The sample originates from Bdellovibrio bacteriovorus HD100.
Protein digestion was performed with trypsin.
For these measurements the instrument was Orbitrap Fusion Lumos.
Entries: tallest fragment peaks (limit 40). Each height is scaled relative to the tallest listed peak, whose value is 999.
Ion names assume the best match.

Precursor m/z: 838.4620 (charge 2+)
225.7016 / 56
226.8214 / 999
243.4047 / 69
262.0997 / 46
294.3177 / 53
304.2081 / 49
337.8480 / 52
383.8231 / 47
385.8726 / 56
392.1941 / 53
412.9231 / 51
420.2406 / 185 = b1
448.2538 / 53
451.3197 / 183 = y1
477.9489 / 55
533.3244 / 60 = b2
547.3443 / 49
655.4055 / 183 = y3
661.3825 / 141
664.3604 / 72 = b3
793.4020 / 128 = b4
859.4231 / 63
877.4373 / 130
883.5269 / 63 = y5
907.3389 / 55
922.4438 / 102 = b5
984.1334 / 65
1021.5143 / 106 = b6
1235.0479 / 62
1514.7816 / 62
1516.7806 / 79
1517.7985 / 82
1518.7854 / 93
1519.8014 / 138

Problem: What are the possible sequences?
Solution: [TMTpro]-DIMEEVGFK[TMTpro], 99%

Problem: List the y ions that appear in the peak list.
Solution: y1, y3 and y5.

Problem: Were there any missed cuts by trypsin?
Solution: None present.

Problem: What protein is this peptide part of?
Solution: Methyltransferase (Bd0975, Q6MP88), residues 232 to 240.

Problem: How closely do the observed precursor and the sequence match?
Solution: The error is -3.2 ppm, given a calculated m/z of 838.4647.